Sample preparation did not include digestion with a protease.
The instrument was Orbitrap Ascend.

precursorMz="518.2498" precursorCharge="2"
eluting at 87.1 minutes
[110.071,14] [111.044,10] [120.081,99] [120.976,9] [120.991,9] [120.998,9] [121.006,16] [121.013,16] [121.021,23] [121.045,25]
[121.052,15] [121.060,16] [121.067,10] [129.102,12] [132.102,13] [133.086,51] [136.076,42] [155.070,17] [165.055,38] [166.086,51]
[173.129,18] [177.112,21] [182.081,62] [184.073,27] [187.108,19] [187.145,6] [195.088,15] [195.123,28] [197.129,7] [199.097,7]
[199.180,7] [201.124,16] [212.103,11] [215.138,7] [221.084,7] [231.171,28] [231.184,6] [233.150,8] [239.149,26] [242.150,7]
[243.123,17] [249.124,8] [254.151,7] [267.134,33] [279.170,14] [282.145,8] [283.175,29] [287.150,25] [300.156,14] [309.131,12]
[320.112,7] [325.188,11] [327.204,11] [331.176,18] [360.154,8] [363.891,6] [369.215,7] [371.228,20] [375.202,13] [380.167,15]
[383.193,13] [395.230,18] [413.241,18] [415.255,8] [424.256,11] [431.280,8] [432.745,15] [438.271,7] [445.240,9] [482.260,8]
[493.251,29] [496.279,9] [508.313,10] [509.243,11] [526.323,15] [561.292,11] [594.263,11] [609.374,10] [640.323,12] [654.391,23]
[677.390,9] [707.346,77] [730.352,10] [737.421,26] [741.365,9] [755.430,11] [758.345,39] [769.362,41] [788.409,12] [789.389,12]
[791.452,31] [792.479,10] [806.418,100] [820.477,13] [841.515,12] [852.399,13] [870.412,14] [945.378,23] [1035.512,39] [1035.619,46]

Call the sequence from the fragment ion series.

The precursor ion (m/z 518.2498, charge 2+) has a neutral mass of 1034.485 Da.

With a proton (1.007) as the starting point, the b ladder from the N-terminus reads:
b2 195.088: +194.081 = a gap that may be G + H (this step gives no order)
b3 309.131: +114.043 = N
b4 380.167: +71.036 = A
b5 493.251: +113.084 = L/I
b6 640.323: +147.072 = F
b7 769.362: +129.039 = E
b8 870.412: +101.050 = T
MH+ - H2O - last b ion: 147.07 = F

From these steps alone: {194.081}NALFETF. L = Leu or Ile.

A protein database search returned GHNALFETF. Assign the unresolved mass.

- GH: calculated 194.080, observed 194.081
The whole peptide comes to 1034.482 Da, against 1034.485 measured.

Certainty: 0.99
Labelled peaks:
- H immonium, 110.071
- F immonium, 120.081
- y1, 166.086
- b2, 195.088
- y2-H2O, 249.124
- y2, 267.134
- b3, 309.131
- b4, 380.167
- b5, 493.251
- prec-H2O^2, 509.243
- b6, 640.323
- a7, 741.365
- b7, 769.362
- b8-H2O, 852.399
- b8, 870.412